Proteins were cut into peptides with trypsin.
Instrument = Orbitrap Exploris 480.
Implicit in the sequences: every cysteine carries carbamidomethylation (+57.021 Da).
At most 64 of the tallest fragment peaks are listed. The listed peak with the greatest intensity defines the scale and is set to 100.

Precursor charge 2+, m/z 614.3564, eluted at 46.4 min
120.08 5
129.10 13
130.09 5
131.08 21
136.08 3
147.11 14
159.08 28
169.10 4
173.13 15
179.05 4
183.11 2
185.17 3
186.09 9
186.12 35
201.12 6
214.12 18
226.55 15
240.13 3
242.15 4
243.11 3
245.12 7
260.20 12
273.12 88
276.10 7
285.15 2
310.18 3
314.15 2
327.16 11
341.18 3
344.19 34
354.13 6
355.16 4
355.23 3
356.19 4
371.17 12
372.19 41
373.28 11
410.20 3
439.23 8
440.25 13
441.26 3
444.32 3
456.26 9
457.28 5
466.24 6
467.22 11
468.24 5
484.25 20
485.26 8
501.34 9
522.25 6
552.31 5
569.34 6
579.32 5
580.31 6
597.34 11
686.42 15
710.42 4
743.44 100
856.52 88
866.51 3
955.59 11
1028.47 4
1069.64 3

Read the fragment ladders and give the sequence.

The 2+ precursor at m/z 614.3564 corresponds to a neutral mass of 1226.698 Da.

y series | from C-terminus | start H2O + H+ (19.018):
y1 147.11: +128.09 = K
y2 260.20: +113.09 = L/I
y3 373.28: +113.08 = L/I
y4 444.32: +71.04 = A
y5 501.34: +57.02 = G
y7 686.42: +185.08 = a gap that fits A + N, or G + Q (order open)
y8 743.44: +57.02 = G
y9 856.52: +113.08 = L/I
y10 955.59: +99.07 = V
y11 1069.64: +114.05 = N
MH+ minus the last y ion: 158.07 = a gap that fits A + S, or G + T (order open)

In the b series, reading runs from the N-terminus and begins at a proton (1.007):
b2 159.08: +158.07 = a gap that fits A + S, or G + T (order open)
b3 273.12: +114.04 = N
b4 372.19: +99.07 = V

These singly charged ions give only part of the sequence: {158.07}NVLG{185.08}GALLK. L is written for L/I.

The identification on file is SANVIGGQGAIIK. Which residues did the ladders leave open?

Gap 158.07 -> SA (158.069)
Gap 185.08 -> GQ (185.080)
The whole peptide comes to 1226.698 Da, against 1226.698 measured.

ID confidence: almost certain, 99%
Fragment annotation:
y1+	147.11
y2+	260.20
y3+	373.28
y4+	444.32
y5+	501.34
y7+	686.42
y8+	743.44
y9+	856.52
y10+	955.59
y11+	1069.64
b2+	159.08
b3+	273.12
b4+	372.19
y1-H2O+	129.10
y1-NH3+	130.09
b4-NH3+	355.16
a2+	131.08
a3+	245.12
a4+	344.19
int AN	186.09
int NV-CO	186.12
int NV	214.12
int GAI	242.15
int GGQ	243.11
int ANV	285.15
int GAII	355.23
int IGGQ	356.19